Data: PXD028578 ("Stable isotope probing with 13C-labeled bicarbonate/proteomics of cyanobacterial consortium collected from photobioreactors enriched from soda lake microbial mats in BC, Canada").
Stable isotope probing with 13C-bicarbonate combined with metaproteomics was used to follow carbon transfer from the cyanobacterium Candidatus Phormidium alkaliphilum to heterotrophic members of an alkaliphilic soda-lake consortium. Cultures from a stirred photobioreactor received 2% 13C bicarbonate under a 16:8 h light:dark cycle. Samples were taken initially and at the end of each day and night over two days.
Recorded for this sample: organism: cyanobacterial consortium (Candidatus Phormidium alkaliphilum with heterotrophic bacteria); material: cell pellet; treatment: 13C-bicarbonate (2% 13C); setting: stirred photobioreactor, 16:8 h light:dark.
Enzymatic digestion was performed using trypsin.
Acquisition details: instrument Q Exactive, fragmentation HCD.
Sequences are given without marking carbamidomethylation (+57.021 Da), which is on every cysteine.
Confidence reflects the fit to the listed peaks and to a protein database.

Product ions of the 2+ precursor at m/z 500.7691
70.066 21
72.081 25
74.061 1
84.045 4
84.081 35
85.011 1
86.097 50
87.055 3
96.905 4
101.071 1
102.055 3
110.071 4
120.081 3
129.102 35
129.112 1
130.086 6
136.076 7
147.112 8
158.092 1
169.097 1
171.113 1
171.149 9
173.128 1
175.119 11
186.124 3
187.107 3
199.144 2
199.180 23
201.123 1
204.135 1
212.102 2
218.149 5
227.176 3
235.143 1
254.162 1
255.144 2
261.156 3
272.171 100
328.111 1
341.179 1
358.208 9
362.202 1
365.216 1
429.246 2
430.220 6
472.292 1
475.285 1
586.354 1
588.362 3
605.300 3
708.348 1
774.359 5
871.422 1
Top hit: LIDTEAPNK (99%)
Precursor mass error: -0.0 ppm; Explained intensity: 50%; Cleavages seen: 5 of 8; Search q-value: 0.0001; Measured neutral mass: 999.524 Da; Order not shown by the fragments: D3-E5
Fragment ions: immonium P (70.066), immonium T (74.061), immonium E-H2O (84.045), immonium K-NH3 (84.081), immonium L/I (86.097), immonium N (87.055), immonium E (102.055), y1-H2O (129.102), y1-NH3 (130.086), y1 (147.112), a2 (199.180), b2 (227.176), y2 (261.156), y3-NH3 (341.179), y3 (358.208), y4 (429.246), y7 (774.359)